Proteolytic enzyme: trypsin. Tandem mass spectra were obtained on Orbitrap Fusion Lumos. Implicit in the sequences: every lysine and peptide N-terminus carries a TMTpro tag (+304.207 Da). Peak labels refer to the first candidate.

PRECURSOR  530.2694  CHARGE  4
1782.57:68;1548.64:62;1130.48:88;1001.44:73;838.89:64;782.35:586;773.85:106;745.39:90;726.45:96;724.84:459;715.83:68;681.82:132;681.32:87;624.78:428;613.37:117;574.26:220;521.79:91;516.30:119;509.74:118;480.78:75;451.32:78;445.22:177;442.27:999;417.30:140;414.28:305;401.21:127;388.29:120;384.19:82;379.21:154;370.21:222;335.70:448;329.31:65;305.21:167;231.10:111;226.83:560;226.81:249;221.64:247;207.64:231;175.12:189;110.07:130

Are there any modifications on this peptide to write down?
Modifications to report: none.

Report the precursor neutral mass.
Mass (neutral) 2117.048 Da, computed as (m/z − 1.00728) × 4.

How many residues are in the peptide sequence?
Number of residues: 14.

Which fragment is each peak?
110.07 (imm H) | 175.12 (y1) | 221.64 (b1 2+) | 231.10 (internal TE) | 305.21 (whole tag) | 335.70 (b3 2+) | 370.21 (b4-H2O 2+) | 379.21 (b4 2+) | 414.28 (a1) | 442.27 (b1) | 445.22 (y6 2+) | 509.74 (y7 2+) | 574.26 (y8 2+) | 624.78 (y9 2+) | 681.32 (y10 2+) | 681.82 (y10 2+ 13C) | 715.83 (y11-H2O 2+) | 724.84 (y11 2+) | 773.85 (y12-NH3 2+) | 782.35 (y12 2+) | 838.89 (y13 2+) | 1001.44 (y7-NH3) | 1130.48 (y8-NH3)

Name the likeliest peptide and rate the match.
HIDSLTEEEENWRR (0.99)

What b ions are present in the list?
b1, b3 and b4.

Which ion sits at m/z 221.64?
m/z 221.64 is labelled b1 2+, which refers to the first residue (H), charge 2+.

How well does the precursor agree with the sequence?
theoretical_mz=530.2688; error=+1.1 ppm.